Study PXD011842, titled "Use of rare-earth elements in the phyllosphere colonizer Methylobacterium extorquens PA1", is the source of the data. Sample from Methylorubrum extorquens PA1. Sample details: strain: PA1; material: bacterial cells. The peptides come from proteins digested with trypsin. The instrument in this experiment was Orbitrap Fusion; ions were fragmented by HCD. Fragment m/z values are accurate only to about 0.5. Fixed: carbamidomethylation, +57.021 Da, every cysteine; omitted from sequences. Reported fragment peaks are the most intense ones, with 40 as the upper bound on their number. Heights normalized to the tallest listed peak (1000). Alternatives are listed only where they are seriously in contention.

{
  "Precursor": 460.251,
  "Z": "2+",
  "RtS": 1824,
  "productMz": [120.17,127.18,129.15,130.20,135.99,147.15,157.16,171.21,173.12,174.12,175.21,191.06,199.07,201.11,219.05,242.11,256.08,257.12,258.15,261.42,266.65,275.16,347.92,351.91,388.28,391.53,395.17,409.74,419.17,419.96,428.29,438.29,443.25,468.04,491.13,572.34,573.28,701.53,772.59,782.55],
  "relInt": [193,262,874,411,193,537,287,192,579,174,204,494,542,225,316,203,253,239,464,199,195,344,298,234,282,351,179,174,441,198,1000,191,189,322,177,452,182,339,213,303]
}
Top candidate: M[Oxidation]AEALIQK
Confidence: high
Close rivals: none
Formula: C39H70N10O13S | Matched intensity: 38% | Cleavages seen: 7 of 7 | Protein: CoA ester lyase (mclA, P71503) | Protein positions: 310-317 | Protein's organism: Methylorubrum extorquens
What each peak is: 120.17 a1, 129.15 y1-H2O, 147.15 y1, 191.06 a2, 201.11 b2-H2O, 219.05 b2, 275.16 y2, 388.28 y3, 419.17 b4, 572.34 y5, 573.28 y5 M+1, 701.53 y6, 772.59 y7